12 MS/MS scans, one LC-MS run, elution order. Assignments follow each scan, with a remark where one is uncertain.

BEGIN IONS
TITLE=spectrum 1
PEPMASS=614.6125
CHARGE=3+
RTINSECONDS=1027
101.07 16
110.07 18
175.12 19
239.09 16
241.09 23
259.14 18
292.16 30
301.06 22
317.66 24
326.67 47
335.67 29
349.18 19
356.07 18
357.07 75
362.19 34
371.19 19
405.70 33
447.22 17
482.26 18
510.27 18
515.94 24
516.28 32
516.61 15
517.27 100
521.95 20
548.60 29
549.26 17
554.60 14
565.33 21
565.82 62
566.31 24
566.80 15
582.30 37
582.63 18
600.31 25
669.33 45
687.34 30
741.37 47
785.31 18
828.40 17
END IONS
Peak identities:
175.12  y1
349.18  y3
517.27  y5
259.14  y5^2+
785.31  y7
482.26  b2
292.16  b3^2+
335.67  b4^2+
741.37  b5
371.19  b5^2+
828.40  b6
600.31  y6-H3PO4
687.34  y7-H3PO4
326.67  b4-H2O^2+
362.19  b5-H2O^2+
405.70  b6-H2O^2+
101.07  immonium Q
110.07  immonium H
Candidates, best first:
1) [TMT6plex]-HDTSASTQST[Phospho]PASSR (confidence 0.95)
Formula: C67[13C]4H118N22[15N]O32P
Explained intensity: 48%
Protein: Spectrin beta chain, non-erythrocytic 1 (Sptbn1, Q62261)
Residues: 2310-2324

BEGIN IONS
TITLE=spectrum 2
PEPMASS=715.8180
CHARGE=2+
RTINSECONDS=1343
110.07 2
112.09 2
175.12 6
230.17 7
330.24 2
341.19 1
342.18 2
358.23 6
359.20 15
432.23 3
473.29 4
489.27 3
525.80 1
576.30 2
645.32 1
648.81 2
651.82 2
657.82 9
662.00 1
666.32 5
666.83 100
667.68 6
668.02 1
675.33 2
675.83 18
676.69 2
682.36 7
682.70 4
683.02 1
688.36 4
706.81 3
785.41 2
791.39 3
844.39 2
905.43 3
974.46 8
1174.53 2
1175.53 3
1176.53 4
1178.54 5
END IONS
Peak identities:
175.12  y1
359.20  y3
358.23  b1
489.27  b2
576.30  b3
791.39  b5
905.43  b6
341.19  y3-H2O
342.18  y3-NH3
844.39  y8-H3PO4
645.32  b4-H2O
974.46  b7-H3PO4
330.24  a1
666.83  parent-H3PO4^2+
706.81  parent-H2O^2+
112.09  immonium R-NH3
230.17  intact tag
Candidates, best first:
1) [TMT6plex]-QMSSQNS[Phospho]PSR (confidence 0.99)
Formula: C50[13C]4H93N17[15N]O23PS
Explained intensity: 65%
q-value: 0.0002
Protein: Nuclear receptor coactivator 1 (Ncoa1, P70365)
Residues: 564-573

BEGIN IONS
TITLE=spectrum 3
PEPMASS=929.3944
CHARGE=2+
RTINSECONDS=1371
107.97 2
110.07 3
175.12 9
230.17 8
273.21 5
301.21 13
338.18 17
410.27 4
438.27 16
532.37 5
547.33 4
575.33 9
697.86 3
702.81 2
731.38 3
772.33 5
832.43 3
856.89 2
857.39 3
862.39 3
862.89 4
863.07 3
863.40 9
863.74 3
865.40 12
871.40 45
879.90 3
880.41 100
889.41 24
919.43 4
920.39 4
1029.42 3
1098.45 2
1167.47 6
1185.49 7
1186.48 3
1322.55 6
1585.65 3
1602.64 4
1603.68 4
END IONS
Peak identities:
175.12  y1
338.18  y2
772.33  y6
301.21  b1
438.27  b2
575.33  b3
1098.45  y9-H3PO4
1185.49  y10-H3PO4
1322.55  y11-H3PO4
731.38  b5-H3PO4
273.21  a1
410.27  a2
547.33  a3
880.41  parent-H3PO4^2+
920.39  parent-H2O^2+
110.07  immonium H
230.17  intact tag
Candidates, best first:
1) [TMT6plex]-AHHSS[Phospho]QEMSSEYR (confidence 0.85)
2) [TMT6plex]-AHHS[Phospho]SQEMSSEYR (confidence 0.15)
Too few site-determining ions to place the modification firmly.
Formula: C70[13C]4H114N22[15N]O29PS
Explained intensity: 59%

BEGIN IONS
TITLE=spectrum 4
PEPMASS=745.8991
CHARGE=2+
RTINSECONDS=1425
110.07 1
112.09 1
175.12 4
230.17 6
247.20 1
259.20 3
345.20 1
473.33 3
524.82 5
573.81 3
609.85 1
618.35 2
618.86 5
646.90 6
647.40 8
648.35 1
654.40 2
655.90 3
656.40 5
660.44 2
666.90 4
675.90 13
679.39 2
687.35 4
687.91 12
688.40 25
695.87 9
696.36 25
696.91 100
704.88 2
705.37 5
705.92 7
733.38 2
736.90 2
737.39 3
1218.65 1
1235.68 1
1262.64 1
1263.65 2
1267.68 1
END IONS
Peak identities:
175.12  y1
660.44  y4
573.81  y7^2+
345.20  b1
524.82  y7-H3PO4^2+
733.38  b4-H3PO4
609.85  b7-H3PO4^2+
696.91  parent-H3PO4^2+
736.90  parent-H2O^2+
737.39  parent-NH3^2+
230.17  intact tag
Candidates, best first:
1) [TMT6plex]-DRYS[Phospho]AGK[TMT6plex]R (confidence 0.90)
Formula: C55[13C]8H106N17[15N]2O20P
Explained intensity: 45%
Protein: Probable ATP-dependent RNA helicase DDX5 (Ddx5, Q61656)
Residues: 495-502

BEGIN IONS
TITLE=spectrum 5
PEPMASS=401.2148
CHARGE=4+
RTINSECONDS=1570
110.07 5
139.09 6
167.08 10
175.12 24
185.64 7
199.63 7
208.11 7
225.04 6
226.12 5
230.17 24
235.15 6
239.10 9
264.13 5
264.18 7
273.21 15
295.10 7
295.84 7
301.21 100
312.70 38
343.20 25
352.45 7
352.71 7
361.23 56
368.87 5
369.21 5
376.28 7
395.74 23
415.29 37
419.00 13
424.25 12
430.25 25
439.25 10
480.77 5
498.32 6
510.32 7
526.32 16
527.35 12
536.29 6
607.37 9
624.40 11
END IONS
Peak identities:
175.12  y1
264.18  y4^2+
624.40  y5
312.70  y5^2+
361.23  y6^2+
301.21  b1
526.32  b3
510.32  y4-NH3
607.37  y5-NH3
395.74  y7-H3PO4^2+
439.25  y8-H3PO4^2+
273.21  a1
498.32  a3
226.12  internal-PQ
230.17  intact tag
Candidates, best first:
1) [TMT6plex]-APQTSS[Phospho]PPPVRR (confidence 0.95)
Formula: C63[13C]4H114N20[15N]O22P
Explained intensity: 59%
Protein: Serine/arginine repetitive matrix protein 1 (Srrm1, Q52KI8)
Residues: 709-720

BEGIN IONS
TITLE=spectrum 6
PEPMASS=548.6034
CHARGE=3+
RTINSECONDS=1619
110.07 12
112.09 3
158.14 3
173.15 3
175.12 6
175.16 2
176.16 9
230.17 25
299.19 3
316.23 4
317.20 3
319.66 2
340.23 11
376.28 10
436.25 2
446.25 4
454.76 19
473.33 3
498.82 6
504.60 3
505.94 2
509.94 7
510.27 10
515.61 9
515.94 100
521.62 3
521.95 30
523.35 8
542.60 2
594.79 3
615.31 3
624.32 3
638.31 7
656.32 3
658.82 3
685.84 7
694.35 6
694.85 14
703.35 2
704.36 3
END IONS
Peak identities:
376.28  y1
523.35  y2
340.23  y3^2+
454.76  y5^2+
317.20  b1
446.25  y5-NH3^2+
615.31  y8-H3PO4^2+
436.25  b2-H2O
638.31  b4-H3PO4
319.66  b4-H3PO4^2+
515.94  parent-H3PO4^3+
542.60  parent-H2O^3+
110.07  immonium H
112.09  immonium R-NH3
230.17  intact tag
Candidates, best first:
1) [TMT6plex]-SHS[Phospho]DNDRFK[TMT6plex] (confidence 0.90)
2) [TMT6plex]-S[Phospho]HSDNDRFK[TMT6plex] (confidence 0.10)
Too few site-determining ions to place the modification firmly.
Formula: C61[13C]8H109N18[15N]2O24P
Explained intensity: 60%
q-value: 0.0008
Protein: Serine/arginine-rich splicing factor 10 (Srsf10, Q9R0U0)
Residues: 158-166

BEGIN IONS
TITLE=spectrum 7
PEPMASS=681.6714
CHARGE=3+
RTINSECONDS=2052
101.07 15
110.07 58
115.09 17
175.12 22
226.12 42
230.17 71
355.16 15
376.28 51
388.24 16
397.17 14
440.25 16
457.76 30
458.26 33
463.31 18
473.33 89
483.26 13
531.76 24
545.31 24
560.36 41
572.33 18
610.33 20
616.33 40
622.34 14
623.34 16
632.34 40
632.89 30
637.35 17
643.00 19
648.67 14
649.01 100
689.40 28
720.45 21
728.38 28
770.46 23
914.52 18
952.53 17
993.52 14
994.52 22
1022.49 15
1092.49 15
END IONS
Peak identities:
376.28  y1
463.31  y2
720.45  y5
545.31  b3
952.53  y7-H3PO4
632.34  y10-H3PO4^2+
531.76  b8-H3PO4^2+
649.01  parent-H3PO4^3+
110.07  immonium H
230.17  intact tag
Candidates, best first:
1) [TMT6plex]-DSIHSSHS[Phospho]YGSLSK[TMT6plex] (confidence 0.50)
2) [TMT6plex]-DSIHS[Phospho]SHSYGSLSK[TMT6plex] (confidence 0.30)
3) [TMT6plex]-DSIHSS[Phospho]HSYGSLSK[TMT6plex] (confidence 0.20)
Too few site-determining ions to place the modification firmly.
Protein: Protein unc-13 homolog B (Unc13b, Q9Z1N9)
Residues: 303-316

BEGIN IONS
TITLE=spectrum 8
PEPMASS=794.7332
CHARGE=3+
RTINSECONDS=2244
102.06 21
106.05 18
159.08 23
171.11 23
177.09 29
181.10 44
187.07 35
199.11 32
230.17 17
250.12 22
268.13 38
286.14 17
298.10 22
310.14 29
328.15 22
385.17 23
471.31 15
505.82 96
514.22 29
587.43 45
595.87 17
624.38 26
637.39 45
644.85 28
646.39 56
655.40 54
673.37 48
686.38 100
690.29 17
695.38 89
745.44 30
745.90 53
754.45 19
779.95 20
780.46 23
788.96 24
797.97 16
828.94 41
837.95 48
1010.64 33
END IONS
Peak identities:
106.05  y1
177.09  y2
690.29  y7
587.43  b1
471.31  b5^2+
159.08  y2-H2O
1010.64  b6-H3PO4
505.82  b6-H3PO4^2+
644.85  b8-H2O^2+
655.40  b9-H3PO4^2+
695.38  b9-H2O^2+
754.45  b11-H3PO4^2+
797.97  b12-H3PO4^2+
837.95  b12-H2O^2+
268.13  internal-PTS-H2O
286.14  internal-PTS
310.14  internal-PTE-H2O
328.15  internal-PTE
385.17  internal-PTEG
514.22  internal-PTEGE
102.06  immonium E
230.17  intact tag
Candidates, best first:
1) [TMT6plex]-K[TMT6plex]PASVS[Phospho]PTTPTSPTEGEAS (confidence 0.85)
Formula: C93[13C]8H167N22[15N]2O39P
Explained intensity: 52%
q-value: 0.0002
Protein: Cytoplasmic dynein 1 light intermediate chain 1 (Dync1li1, Q8R1Q8)
Residues: 505-523

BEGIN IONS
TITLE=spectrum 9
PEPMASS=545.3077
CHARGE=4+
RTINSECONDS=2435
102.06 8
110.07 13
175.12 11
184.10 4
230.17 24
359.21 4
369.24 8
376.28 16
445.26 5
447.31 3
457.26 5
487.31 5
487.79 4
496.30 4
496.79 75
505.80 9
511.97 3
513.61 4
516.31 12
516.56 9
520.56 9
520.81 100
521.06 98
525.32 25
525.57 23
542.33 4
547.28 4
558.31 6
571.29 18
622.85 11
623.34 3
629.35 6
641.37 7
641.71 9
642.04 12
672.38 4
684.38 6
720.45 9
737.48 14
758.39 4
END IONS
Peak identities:
175.12  y1
737.48  y6
369.24  y6^2+
720.45  y6-NH3
457.26  b3-H3PO4
558.31  b4-H3PO4
629.35  b5-H3PO4
758.39  b6-H3PO4
622.85  b8-H3PO4^2+
672.38  b9-H3PO4^2+
520.81  parent-H3PO4^4+
102.06  immonium E
230.17  intact tag
521.06  parent-H3PO4^4+ isotope
Candidates, best first:
1) [TMT6plex]-S[Phospho]ASTAEEK[TMT6plex]VPVIRPR (confidence 0.60)
2) [TMT6plex]-SAS[Phospho]TAEEK[TMT6plex]VPVIRPR (confidence 0.35)
3) [TMT6plex]-SAST[Phospho]AEEK[TMT6plex]VPVIRPR (confidence 0.05)
Too few site-determining ions to place the modification firmly.
Protein: cGMP-inhibited 3',5'-cyclic phosphodiesterase 3B (Pde3b, Q61409)
Residues: 256-270

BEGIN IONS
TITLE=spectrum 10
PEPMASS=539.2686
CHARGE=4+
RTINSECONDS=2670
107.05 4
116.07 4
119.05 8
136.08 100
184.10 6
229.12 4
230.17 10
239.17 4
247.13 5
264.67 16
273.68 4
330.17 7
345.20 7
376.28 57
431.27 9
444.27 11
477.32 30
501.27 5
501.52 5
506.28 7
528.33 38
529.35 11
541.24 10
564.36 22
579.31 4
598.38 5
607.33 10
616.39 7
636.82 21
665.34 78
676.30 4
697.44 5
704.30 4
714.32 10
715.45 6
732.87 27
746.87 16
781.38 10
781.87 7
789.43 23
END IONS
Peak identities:
376.28  y1
477.32  y2
239.17  y2^2+
564.36  y3
345.20  b1
444.27  b2
607.33  b3
714.32  b10^2+
273.68  y3-H2O^2+
789.43  b5-H3PO4
579.31  b8-H3PO4^2+
636.82  b9-H3PO4^2+
665.34  b10-H3PO4^2+
746.87  b11-H3PO4^2+
541.24  internal-PRDDG
704.30  internal-PRDDGY
136.08  immonium Y
230.17  intact tag
Candidates, best first:
1) [TMT6plex]-DVYLS[Phospho]PRDDGYSTK[TMT6plex] (confidence 0.99)
Formula: C86[13C]8H147N20[15N]2O33P
Explained intensity: 68%
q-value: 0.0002

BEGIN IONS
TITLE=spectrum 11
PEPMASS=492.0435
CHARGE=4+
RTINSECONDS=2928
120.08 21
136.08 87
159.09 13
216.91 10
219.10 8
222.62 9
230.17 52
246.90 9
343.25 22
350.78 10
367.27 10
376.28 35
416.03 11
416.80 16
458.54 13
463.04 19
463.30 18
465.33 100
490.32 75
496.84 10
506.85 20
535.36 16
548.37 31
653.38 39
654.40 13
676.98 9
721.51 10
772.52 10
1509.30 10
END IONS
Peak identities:
376.28  y1
367.27  y2^2+
416.80  y3^2+
465.33  y4^2+
343.25  b1
490.32  b2
653.38  b3
506.85  y5-H3PO4^2+
120.08  immonium F
136.08  immonium Y
230.17  intact tag
Candidates, best first:
1) [TMT6plex]-IFYTTT[Phospho]PVK[TMT6plex]K[TMT6plex] (confidence 0.95)
Formula: C82[13C]12H153N15[15N]3O24P
Explained intensity: 67%
Protein: Endoribonuclease LACTB2 (Lactb2, Q99KR3)
Residues: 274-283

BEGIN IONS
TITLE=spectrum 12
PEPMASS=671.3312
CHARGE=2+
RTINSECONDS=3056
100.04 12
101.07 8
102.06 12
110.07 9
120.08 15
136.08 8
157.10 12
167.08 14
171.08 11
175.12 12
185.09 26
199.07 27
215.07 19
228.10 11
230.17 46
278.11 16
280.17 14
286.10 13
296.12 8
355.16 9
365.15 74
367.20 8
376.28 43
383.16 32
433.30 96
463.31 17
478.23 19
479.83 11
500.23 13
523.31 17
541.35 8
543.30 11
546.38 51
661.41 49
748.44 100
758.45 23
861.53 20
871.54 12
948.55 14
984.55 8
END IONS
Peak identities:
376.28  y1
433.30  y2
546.38  y3
661.41  y4
748.44  y5
861.53  y6
948.55  y7
523.31  y8^2+
199.07  b2-H3PO4
296.12  b3-H3PO4
383.16  b4-H3PO4
102.06  a1
157.10  internal-PS-CO
167.08  internal-PS-H2O
185.09  internal-PS
500.23  internal-PSLSD
230.17  intact tag
Candidates, best first:
1) [Acetyl]-SS[Phospho]PSLSDLGK[TMT6plex] (confidence 0.80)
2) [Acetyl]-S[Phospho]SPSLSDLGK[TMT6plex] (confidence 0.20)
Too few site-determining ions to place the modification firmly.
Protein: Proline-rich protein 5 (Prr5, Q812A5)
Residues: 11-20

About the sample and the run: The biological source of the sample is Mus musculus. The study maps protein phosphorylation in mouse liver at day 5 after partial hepatectomy, the termination phase of liver regeneration. It compares this with control liver. Samples were TMT-labelled and pooled, fractionated by high-pH reverse-phase chromatography, and phosphopeptides were enriched before LC-MS/MS. Conditions of this sample: material: liver; extract: phosphopeptides (IMAC enrichment). Proteolysis: trypsin. MS2 spectra: HCD, acquired on Q Exactive Plus.